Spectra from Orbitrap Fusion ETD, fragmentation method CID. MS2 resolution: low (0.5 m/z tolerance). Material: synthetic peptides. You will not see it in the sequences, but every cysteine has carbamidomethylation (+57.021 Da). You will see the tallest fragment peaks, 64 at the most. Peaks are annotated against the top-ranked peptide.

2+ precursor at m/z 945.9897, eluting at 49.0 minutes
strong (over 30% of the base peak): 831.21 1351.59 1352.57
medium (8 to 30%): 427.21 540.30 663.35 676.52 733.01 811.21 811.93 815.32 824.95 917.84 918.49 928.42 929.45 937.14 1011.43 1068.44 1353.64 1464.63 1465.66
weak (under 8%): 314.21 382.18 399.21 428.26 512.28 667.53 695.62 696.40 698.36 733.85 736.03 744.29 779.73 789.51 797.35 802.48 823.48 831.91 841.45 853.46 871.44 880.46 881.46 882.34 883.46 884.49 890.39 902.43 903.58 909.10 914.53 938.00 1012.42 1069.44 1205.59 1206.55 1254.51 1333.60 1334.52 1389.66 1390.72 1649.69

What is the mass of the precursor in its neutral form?
1889.965 Da, from (m/z − 1.00728) × 2.

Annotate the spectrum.
b3 at 314.21, a4 at 399.21, b4 at 427.21, b4 isotope at 428.26, a5 at 512.28, b5 at 540.30, y11²⁺ at 676.52, y5 at 698.36, y12²⁺ at 733.01, y13²⁺ at 789.51, b7 at 823.48, y14²⁺ at 824.95, b8 at 880.46, b8 isotope at 881.46, y7 at 914.53, precursor-H2O²⁺ at 937.14, y8 at 1011.43, y8 isotope at 1012.42, y9 at 1068.44, y9 isotope at 1069.44, y10 at 1254.51, y11-H2O at 1333.60, y11 at 1351.59, y11 isotope at 1352.57, y12 at 1464.63, y12 isotope at 1465.66

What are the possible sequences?
IEAILPWGPTDIDHWK 99%

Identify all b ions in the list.
b3, b4, b5, b7 and b8.